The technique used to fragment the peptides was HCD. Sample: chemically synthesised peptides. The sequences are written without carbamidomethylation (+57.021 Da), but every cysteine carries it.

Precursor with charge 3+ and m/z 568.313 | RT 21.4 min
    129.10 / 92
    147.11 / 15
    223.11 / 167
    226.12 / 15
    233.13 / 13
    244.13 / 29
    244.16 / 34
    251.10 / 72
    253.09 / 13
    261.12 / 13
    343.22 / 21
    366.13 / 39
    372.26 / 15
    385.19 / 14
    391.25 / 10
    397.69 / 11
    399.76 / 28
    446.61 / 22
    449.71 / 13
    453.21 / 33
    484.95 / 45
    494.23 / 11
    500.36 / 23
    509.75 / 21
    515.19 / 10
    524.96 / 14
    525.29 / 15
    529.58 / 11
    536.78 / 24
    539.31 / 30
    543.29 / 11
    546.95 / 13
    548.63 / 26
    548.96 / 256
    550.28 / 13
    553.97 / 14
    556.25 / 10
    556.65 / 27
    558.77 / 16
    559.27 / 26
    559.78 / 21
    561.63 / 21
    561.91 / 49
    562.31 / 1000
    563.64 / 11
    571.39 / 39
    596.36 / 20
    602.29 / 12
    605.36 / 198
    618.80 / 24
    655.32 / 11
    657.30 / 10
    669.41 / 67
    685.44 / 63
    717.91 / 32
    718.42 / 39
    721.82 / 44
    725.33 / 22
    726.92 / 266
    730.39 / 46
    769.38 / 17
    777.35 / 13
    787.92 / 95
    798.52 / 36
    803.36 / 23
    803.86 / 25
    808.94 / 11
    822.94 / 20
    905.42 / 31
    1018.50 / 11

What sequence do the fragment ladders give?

Precursor: m/z 568.313; charge: 3+; neutral mass: 1701.917 Da.

y-ion ladder, read starting at the C-terminus, from H2O plus a proton (19.018):
y1 147.11: +128.09 = K
y2 244.16: +97.05 = P
y3 372.26: +128.10 = K
y4 500.36: +128.10 = K
y5 571.39: +71.03 = A
y6 685.44: +114.05 = N
y7 798.52: +113.08 = L/I
Subtracting the last y ion from MH+: 904.40 = an unread stretch

The b series is read from the N-terminus and starts from a proton (1.007):
b2 251.10: +250.09 = a gap that fits S + Y (order open)
b3 366.13: +115.03 = D
b4 494.23: +128.10 = K
b? 905.42: +411.19 = an unread stretch
b? 1018.50: +113.08 = L/I

Reading, N- to C-terminus: {250.09}DK{411.19}LNAKKPK (unresolved stretches are given as masses). L is written for L/I.

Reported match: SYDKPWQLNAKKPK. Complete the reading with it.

250.09 = SY (calculated 250.095)
411.19 = PWQ (calculated 411.191)
Calculated mass 1701.920 Da; observed 1701.917 Da.

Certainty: 99%
Explained peaks: 147.11 is y1, 244.16 is y2, 372.26 is y3, 500.36 is y4, 571.39 is y5, 685.44 is y6, 343.22 is y6 2+, 798.52 is y7, 399.76 is y7 2+, 605.36 is y10 2+, 669.41 is y11 2+, 446.61 is y11 3+, 726.92 is y12 2+, 484.95 is y12 3+, 539.31 is y13 3+, 251.10 is b2, 366.13 is b3, 494.23 is b4, 905.42 is b7, 453.21 is b7 2+, 1018.50 is b8, 509.75 is b8 2+, 602.29 is b10 2+, 730.39 is b12 2+, 129.10 is y1-H2O, 391.25 is y7-NH3 2+, 717.91 is y12-H2O 2+, 223.11 is a2, 562.31 is parent-H2O 3+, 718.42 is y12-H2O 2+ 13C